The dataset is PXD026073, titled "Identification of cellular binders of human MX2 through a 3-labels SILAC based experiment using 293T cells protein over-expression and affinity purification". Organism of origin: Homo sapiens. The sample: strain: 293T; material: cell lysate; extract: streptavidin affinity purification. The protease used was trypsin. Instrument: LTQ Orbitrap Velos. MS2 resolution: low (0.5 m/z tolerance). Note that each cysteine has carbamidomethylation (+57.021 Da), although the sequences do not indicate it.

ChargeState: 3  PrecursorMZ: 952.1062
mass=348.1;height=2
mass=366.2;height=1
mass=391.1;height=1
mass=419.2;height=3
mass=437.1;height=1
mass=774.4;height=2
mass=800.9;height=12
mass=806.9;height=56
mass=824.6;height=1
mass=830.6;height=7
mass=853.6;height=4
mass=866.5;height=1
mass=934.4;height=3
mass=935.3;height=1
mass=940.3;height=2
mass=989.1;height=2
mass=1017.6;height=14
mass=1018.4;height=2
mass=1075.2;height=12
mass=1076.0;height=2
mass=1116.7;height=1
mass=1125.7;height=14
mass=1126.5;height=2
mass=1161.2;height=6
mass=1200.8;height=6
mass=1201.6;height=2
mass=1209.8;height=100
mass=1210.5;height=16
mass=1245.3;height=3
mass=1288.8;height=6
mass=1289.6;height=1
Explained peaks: none made
Proposed sequence: unassigned
Neutral mass: 2853.297 Da